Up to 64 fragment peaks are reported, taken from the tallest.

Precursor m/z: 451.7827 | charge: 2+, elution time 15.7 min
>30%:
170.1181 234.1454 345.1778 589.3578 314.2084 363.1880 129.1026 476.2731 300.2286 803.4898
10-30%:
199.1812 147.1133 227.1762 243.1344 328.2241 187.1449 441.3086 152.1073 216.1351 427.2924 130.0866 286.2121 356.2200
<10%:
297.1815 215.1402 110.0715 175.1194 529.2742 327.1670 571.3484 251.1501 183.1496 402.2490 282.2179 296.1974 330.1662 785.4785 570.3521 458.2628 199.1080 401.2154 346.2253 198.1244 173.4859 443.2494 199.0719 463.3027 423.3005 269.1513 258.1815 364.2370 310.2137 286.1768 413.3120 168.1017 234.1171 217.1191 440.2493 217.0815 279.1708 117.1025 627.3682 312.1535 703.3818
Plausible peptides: {"VK[+86.0368]LIESK": 0.90}
Chemical formula: C41H75N9O13
Calculated mass: 901.5484 Da
Precursor error: +2.7 ppm
Intensity explained: 75%
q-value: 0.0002
Precursor neutral mass: 901.551 Da
Order taken from the database: none
Peak labels: y2 = 234.1454 | y3-H2O = 345.1778 | y5 = 589.3578 | b2 = 314.2084 | y3 = 363.1880 | y1-H2O = 129.1026 | y4 = 476.2731 | int K[+86.0368]L-CO = 300.2286 | y6 = 803.4898 | int LI-CO = 199.1812 | y1 = 147.1133 | int LI = 227.1762 | int IE = 243.1344 | int K[+86.0368]L = 328.2241 | int K[+86.0368]LI = 441.3086 | y2-H2O = 216.1351 | b3 = 427.2924 | y1-NH3 = 130.0866 | a2 = 286.2121 | int LIE = 356.2200 | b2-NH3 = 297.1815 | int IE-CO = 215.1402 | y5-H2O = 571.3484 | y6^2 = 402.2490 | b2-H2O = 296.1974 | int IES = 330.1662 | y6-H2O = 785.4785 | int K[+86.0368]LIE = 570.3521 | y4-H2O = 458.2628 | int LIES = 443.2494 | int ES-H2O = 199.0719 | y5-H2O^2 = 286.1768 | y2-NH3 = 217.1191 | int ES = 217.0815 | int IES-H2O = 312.1535

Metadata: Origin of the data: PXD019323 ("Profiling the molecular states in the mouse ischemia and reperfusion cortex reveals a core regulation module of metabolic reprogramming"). The sample analysed here came from Mus musculus. Protease used: trypsin. Instrument used: Q Exactive Plus. Fragmentation used: HCD.